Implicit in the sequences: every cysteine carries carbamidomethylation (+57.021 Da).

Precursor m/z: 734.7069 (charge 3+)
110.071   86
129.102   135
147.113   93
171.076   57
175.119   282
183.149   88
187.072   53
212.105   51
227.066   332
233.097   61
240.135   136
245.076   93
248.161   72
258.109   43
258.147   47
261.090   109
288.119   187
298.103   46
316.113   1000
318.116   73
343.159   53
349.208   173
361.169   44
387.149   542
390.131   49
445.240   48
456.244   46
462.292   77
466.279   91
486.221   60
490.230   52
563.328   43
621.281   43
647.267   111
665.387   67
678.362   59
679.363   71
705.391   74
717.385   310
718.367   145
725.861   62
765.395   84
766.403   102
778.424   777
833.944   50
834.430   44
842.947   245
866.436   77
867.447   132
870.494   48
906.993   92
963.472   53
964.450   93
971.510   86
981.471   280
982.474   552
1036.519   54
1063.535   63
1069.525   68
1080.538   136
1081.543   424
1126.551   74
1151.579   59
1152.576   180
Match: MEEKEPEVTVSSIRPVSER - 0.90
Formula: C92H156N26O34S
Theoretical neutral mass: 2201.0998 Da
Precursor error: -0.4 ppm
Matched intensity: 21%
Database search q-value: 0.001
Protein: ADP-ribosylation factor GTPase-activating protein 2 (ARFGAP2, A1L520)
Measured neutral mass: 2201.099 Da
Stretches of unproven order: M1-E2, P6-E18
Fragment assignments:
m/z 778.424: y14²⁺
m/z 175.119: y1
m/z 842.947: y15²⁺
m/z 647.267: b5
m/z 261.090: b2
m/z 906.993: y16²⁺
m/z 971.510: y17²⁺
m/z 233.097: a2
m/z 833.944: y15-H2O²⁺
m/z 390.131: b3
m/z 834.430: y15-NH3²⁺

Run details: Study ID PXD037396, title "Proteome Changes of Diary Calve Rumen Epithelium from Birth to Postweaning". The sample comes from Bos taurus. Sample details: strain: Holstein; material: rumen epithelium. Protease used: trypsin. Acquisition: HCD on Q Exactive HF.